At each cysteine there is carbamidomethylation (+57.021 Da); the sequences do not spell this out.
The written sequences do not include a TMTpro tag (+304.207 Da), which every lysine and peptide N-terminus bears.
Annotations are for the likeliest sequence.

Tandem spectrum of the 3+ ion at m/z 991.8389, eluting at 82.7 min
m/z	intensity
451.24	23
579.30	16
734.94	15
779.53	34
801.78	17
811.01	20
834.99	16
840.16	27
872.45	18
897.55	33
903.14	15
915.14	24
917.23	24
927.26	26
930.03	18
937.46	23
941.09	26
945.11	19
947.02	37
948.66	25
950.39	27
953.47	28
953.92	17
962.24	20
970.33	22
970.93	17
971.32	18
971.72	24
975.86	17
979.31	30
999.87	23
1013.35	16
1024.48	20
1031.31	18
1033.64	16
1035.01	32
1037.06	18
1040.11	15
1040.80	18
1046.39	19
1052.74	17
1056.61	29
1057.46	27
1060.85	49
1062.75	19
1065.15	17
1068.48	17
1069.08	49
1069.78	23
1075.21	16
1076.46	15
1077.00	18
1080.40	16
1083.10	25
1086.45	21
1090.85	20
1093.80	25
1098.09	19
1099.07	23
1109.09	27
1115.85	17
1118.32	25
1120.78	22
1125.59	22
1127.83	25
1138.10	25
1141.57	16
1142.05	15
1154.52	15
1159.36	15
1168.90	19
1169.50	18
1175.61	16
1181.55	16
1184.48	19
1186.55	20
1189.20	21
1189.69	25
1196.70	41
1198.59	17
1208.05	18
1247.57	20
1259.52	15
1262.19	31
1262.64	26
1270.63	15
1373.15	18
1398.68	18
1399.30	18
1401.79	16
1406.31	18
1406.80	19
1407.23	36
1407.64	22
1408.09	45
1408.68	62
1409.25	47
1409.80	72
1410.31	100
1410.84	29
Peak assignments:
| m/z | ion |
|---|---|
| 451.24 | y1 +K |
| 579.30 | y2 +Q |
| 779.53 | y4 +SL |
| 1068.48 | y6 +CE |
| 1181.55 | y7 +L |
| 1408.68 | y9 +LN |
| 1247.57 | b9 |
| 1407.64 | b10 +C |
| 840.16 | b13^2 +SAL |
| 953.47 | b15^2 +NL |
| 1033.64 | b16^2 +C |
| 1098.09 | b17^2 +E |
| 1141.57 | b18^2 +S |
| 1262.19 | b20^2 +LQ |
Best candidate: GEMSRPGEVCSALNLCESLQK
Probability correct: 90%
Next best: n/a
Mods: only the fixed ones
Formula: C111[13C]14H211N31[15N]4O41S3
Explained intensity: 14%
Backbone bonds with an ion: 11 of 20
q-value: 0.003
Neutral mass: 2972.495 Da
Residues the ladder does not order: G1-V9, S11-A12

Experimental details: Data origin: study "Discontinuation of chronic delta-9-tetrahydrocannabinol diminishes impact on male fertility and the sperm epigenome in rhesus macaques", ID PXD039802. Sample organism: Macaca mulatta. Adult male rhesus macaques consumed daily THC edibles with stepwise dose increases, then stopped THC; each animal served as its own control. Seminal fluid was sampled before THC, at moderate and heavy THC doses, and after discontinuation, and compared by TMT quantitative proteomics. Sample conditions: run type: fraction series; material: seminal fluid; mixed conditions: pre-THC, moderate THC, heavy THC and post-discontinuation samples plus pooled reference. Peptides were generated by digestion with trypsin. Analysis was carried out on Orbitrap Fusion. Expect fragment mass errors of up to 0.5 m/z.